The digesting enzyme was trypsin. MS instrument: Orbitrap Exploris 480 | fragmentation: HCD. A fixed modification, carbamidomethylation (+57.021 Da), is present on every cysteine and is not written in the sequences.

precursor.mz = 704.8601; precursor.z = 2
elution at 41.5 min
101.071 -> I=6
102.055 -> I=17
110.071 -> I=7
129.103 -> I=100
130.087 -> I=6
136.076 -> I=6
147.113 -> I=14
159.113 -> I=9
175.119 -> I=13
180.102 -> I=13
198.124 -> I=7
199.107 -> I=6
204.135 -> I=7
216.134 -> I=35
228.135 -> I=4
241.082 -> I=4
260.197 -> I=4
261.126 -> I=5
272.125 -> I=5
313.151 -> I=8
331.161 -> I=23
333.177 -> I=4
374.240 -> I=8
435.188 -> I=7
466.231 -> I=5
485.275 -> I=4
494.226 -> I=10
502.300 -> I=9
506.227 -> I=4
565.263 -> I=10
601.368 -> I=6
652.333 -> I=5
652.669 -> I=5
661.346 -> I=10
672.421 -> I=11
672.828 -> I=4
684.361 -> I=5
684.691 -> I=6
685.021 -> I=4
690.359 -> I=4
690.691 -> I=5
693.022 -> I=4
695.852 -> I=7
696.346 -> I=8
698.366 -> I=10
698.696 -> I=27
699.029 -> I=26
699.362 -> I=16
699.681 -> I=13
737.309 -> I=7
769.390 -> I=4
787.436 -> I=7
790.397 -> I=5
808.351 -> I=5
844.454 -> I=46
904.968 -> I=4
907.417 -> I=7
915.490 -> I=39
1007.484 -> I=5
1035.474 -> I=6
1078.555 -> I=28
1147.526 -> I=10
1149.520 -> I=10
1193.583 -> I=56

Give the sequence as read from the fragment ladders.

Precursor: m/z 704.8601; charge: 2+; neutral mass: 1407.706 Da.

In the y series, reading runs from the C-terminus and begins at water plus a proton (19.018):
y1 147.113: +128.095 = K
y2 260.197: +113.084 = L/I
y3 374.240: +114.043 = N
y4 502.300: +128.060 = Q
y5 601.368: +99.068 = V
y(n) 787.436: +186.068 = a gap that fits W, or A + D, or E + G (order open)
y(n) 844.454: +57.018 = G
y(n) 915.490: +71.036 = A
y(n) 1078.555: +163.065 = Y
y(n) 1193.583: +115.028 = D
The whole peptide (MH+) lies 215.13 above the last y ion, matching a gap that fits K + S (order open)

The b series goes from the N-terminus, and its starting value is a proton (1.007):
b2 216.134: +215.127 = a gap that fits K + S (order open)
b3 331.161: +115.027 = D
b4 494.226: +163.065 = Y
b5 565.263: +71.037 = A
b7 737.309: +172.046 = a gap that fits D + G (order open)
b8 808.351: +71.042 = A
b9 907.417: +99.066 = V
b10 1035.474: +128.057 = Q
b11 1149.520: +114.046 = N
From the last b ion to the whole peptide (MH+, less water): 241.18 = a gap that fits K + L/I (order open)

b 737.309 plus y 787.436 differs from the neutral mass plus two protons by 115.02 = D

These singly charged ions give only part of the sequence: [215.127 Da]DYAGDAVQNLK. Mass does not tell L from I, so L stands for either.

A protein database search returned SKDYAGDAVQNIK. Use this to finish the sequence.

215.127 = SK (calculated 215.127)
Peptide mass: 1407.699 Da (calculated).

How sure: 99%
Annotated peaks:
101.071 imm Q
129.103 y1-H2O
130.087 y1-NH3
136.076 imm Y
147.113 y1
198.124 b2-H2O
199.107 b2-NH3
216.134 b2
228.135 int. VQ
260.197 y2
313.151 b3-H2O
331.161 b3
374.240 y3
466.231 a4
485.275 y4-NH3
494.226 b4
502.300 y4
565.263 b5
601.368 y5
652.333 y12-H2O^2+
661.346 y12^2+
695.852 precursor-H2O^2+
696.346 precursor-NH3^2+
737.309 b7
787.436 y7
808.351 b8
844.454 y8
907.417 b9
915.490 y9
1007.484 a10
1035.474 b10
1078.555 y10
1149.520 b11
1193.583 y11